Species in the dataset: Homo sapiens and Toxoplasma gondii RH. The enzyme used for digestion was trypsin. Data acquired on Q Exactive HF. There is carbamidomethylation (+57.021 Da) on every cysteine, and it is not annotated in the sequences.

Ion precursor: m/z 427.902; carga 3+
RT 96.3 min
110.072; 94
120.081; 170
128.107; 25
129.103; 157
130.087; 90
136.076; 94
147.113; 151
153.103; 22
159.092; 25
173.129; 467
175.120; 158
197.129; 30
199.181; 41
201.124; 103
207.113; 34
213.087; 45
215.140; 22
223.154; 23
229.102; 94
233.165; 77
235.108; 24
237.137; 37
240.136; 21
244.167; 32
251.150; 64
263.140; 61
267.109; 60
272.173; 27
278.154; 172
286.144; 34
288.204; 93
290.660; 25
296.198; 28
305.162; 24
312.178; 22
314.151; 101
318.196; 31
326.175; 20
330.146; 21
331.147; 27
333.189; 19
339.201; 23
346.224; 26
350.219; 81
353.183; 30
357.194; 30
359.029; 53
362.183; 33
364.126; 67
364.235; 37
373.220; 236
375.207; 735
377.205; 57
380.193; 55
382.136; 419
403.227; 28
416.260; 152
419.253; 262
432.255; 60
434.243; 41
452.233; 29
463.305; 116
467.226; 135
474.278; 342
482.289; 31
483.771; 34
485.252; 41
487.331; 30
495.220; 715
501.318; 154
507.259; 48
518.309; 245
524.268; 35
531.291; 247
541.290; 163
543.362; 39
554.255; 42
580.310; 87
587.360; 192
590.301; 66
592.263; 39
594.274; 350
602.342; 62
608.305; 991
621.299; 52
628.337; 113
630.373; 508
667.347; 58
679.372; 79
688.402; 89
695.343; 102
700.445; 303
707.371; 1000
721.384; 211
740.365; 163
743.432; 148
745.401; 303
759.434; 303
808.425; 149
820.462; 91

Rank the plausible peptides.
SLDEHLIVPMK
Match confidence: confident, 99%

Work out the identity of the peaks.
  110.072 imm(H)
  129.103 y1-H2O
  130.087 y1-NH3
  147.113 y1
  173.129 a2
  201.124 b2
  278.154 y2
  357.194 y3-H2O
  362.183 int. EHL-H2O
  364.126 int. DEH-H2O
  364.235 int. HLI
  375.207 y3
  380.193 int. EHL
  382.136 int. DEH
  419.253 y7++
  463.305 int. HLIV
  474.278 y4
  483.771 y8++
  495.220 int. LDEH
  541.290 y9++
  587.360 y5
  667.347 a6
  695.343 b6
  700.445 y6
  808.425 b7

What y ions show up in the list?
y1, y2, y3, y4, y5, y6, y7, y8 and y9.

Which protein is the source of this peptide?
6-pyruvoyltetrahydropterin synthase (BN1205_107220, B9PZD4, Toxoplasma gondii), residues 379 to 389.

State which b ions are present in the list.
b2, b6 and b7.

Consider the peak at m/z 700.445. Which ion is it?
Peak m/z 700.445 -> y6: the last 6 residues (LIVPMK), charge 1+.